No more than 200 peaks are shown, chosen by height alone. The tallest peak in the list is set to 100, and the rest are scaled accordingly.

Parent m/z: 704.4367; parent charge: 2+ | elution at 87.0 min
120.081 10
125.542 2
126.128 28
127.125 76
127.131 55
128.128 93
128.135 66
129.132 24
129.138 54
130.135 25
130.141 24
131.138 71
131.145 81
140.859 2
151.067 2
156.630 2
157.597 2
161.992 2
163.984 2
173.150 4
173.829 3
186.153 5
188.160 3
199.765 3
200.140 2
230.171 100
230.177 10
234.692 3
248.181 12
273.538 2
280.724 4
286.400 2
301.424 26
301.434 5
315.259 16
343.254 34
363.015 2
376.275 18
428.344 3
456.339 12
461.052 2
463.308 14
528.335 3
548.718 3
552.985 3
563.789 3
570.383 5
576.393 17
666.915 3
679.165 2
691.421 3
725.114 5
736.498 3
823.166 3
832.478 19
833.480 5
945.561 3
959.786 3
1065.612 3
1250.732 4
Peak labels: 376.275 y1 +K(tmt); 463.308 y2 +S; 576.393 y3 +L; 691.421 y4 +D; 1065.612 y7 +INF; 343.254 b1 +(tmt)-L; 456.339 b2 +I; 570.383 b3 +N; 832.478 b5 +FD; 945.561 b6 +L; 315.259 a1; 428.344 a2; 120.081 immonium F; 230.171 whole tag; 126.128 reporter ion; 127.125 reporter ion; 127.131 reporter ion; 128.128 reporter ion; 128.135 reporter ion; 129.132 reporter ion; 129.138 reporter ion; 130.135 reporter ion; 130.141 reporter ion; 131.138 reporter ion; 131.145 reporter ion; 833.480 b5 iso1
Possible sequences:
1) (tmt)-LINFDLSK(tmt), 99%
Monoisotopic mass: 1406.8539 Da | Precursor error: +3.5 ppm | Matched intensity: 86% | Bond coverage: 7 of 7 | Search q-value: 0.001 | Neutral mass: 1406.859 Da | Order not shown by the fragments: none

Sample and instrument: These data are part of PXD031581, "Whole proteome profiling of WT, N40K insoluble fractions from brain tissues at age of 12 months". The origin of the sample is Mus musculus. Proteins were cut into peptides with trypsin. Instrument: Q Exactive HF (fragmentation by HCD).